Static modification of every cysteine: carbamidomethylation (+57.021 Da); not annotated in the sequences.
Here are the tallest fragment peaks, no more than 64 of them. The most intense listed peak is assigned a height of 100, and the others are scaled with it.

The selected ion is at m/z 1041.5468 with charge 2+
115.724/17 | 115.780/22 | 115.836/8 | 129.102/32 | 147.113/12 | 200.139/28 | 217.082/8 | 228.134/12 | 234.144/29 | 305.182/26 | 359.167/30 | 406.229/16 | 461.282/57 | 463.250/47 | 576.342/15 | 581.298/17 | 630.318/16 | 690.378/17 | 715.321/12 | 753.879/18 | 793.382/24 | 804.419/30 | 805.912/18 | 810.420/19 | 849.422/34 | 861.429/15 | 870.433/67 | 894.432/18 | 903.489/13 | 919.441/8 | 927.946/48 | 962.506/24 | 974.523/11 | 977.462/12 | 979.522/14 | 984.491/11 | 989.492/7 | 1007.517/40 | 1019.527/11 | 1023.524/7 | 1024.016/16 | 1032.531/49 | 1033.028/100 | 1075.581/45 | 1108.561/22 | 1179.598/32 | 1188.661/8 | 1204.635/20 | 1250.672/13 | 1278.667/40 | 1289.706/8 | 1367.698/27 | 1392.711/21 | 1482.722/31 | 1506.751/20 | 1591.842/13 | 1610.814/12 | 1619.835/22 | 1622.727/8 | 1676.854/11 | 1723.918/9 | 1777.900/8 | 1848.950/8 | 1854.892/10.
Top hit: RSDTGLYTITAVNNLGTASK [very high, 99%]
Molecular formula: C88H148N26O32; Calculated mass: 2081.0753 Da; Error: +1.8 ppm; Share of listed intensity explained: 64%; Bond coverage: 15 of 19; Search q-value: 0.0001; From protein: Titin (TTN, Q8WZ42); Species: Homo sapiens; Measured neutral mass: 2081.079 Da
Fragment ions:
115.724/17 (?) | 115.780/22 (?) | 115.836/8 (?) | 129.102/32 (y(1)-18) | 147.113/12 (y(1)) | 200.139/28 (internal-NL-28) | 217.082/8 (internal-DT) | 228.134/12 (internal-NL) | 234.144/29 (y(2)) | 305.182/26 (y(3)) | 359.167/30 (b(3)) | 406.229/16 (y(4)) | 461.282/57 (?) | 463.250/47 (y(5)) | 576.342/15 (?) | 581.298/17 (b(11)-18^2+) | 630.318/16 (b(6)) | 690.378/17 (y(7)) | 715.321/12 (?) | 753.879/18 (b(14)^2+) | 793.382/24 (b(7)) | 804.419/30 (y(8)) | 805.912/18 (?) | 810.420/19 (b(15)^2+) | 849.422/34 (?) | 861.429/15 (?) | 870.433/67 (?) | 894.432/18 (b(8)) | 903.489/13 (y(9)) | 919.441/8 (?) | 927.946/48 (?) | 962.506/24 (?) | 974.523/11 (y(10)) | 977.462/12 (?) | 979.522/14 (a(9)) | 984.491/11 (?) | 989.492/7 (?) | 1007.517/40 (b(9)) | 1019.527/11 (?) | 1023.524/7 (?) | 1024.016/16 (?) | 1032.531/49 (prec-18^2+) | 1033.028/100 (prec-17^2+) | 1075.581/45 (y(11)) | 1108.561/22 (b(10)) | 1179.598/32 (b(11)) | 1188.661/8 (y(12)) | 1204.635/20 (?) | 1250.672/13 (a(12)) | 1278.667/40 (b(12)) | 1289.706/8 (y(13)) | 1367.698/27 (?) | 1392.711/21 (b(13)) | 1482.722/31 (?) | 1506.751/20 (b(14)) | 1591.842/13 (a(15)) | 1610.814/12 (?) | 1619.835/22 (b(15)) | 1622.727/8 (?) | 1676.854/11 (b(16)) | 1723.918/9 (y(17)) | 1777.900/8 (b(17)) | 1848.950/8 (b(18)) | 1854.892/10 (?).

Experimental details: organism=Homo sapiens. The digest was prepared with trypsin. Acquisition details: instrument Q Exactive, fragmentation HCD.